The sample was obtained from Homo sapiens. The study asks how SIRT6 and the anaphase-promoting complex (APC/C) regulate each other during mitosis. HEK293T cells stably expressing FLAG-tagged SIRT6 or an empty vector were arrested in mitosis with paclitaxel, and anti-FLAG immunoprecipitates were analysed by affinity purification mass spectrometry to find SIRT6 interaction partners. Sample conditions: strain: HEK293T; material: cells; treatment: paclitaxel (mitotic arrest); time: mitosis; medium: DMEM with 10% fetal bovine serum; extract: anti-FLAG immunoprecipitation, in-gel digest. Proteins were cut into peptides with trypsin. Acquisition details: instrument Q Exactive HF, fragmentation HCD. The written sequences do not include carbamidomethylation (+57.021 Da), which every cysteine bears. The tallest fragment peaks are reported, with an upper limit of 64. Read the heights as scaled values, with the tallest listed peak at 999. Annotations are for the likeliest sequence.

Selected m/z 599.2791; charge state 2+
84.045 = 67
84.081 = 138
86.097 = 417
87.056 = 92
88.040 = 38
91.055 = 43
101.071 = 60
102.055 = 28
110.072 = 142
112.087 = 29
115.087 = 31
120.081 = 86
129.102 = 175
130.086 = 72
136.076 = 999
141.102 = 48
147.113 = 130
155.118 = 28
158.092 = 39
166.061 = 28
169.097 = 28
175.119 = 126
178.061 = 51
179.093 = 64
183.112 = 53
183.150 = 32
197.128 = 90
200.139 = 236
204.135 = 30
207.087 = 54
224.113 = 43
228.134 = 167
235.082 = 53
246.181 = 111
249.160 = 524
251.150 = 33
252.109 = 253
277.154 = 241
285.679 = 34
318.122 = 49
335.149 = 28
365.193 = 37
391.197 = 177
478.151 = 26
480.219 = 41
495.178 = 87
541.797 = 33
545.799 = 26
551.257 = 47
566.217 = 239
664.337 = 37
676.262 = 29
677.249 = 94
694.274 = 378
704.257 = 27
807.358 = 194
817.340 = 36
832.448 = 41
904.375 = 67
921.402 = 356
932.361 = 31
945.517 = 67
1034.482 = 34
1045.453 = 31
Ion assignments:
- 175.119: y1 +R
- 335.149: y2 +C
- 495.178: y3 +C
- 566.217: y4 +A
- 694.274: y5 +Q
- 807.358: y6 +I
- 921.402: y7 +N
- 1034.482: y8 +L
- 277.154: b2 +YL
- 391.197: b3 +N
- 158.092: y1-NH3
- 318.122: y2-NH3
- 478.151: y3-NH3
- 677.249: y5-NH3
- 904.375: y7-NH3
- 249.160: a2
- 200.139: int LN-CO
- 228.134: int LN
- 84.045: Imm-Q-NH3
- 86.097: Imm-L/I
- 87.056: Imm-N
- 101.071: Imm-Q
- 112.087: Imm-R-NH3
- 136.076: Imm-Y
Suggested sequence: YLNIQACCR
Match confidence: very high, 99%
PTMs: only the fixed ones
Calculated monoisotopic mass: 1196.5430 Da
Backbone bonds with an ion: 8 of 8
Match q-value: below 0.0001
Protein's organism: Homo sapiens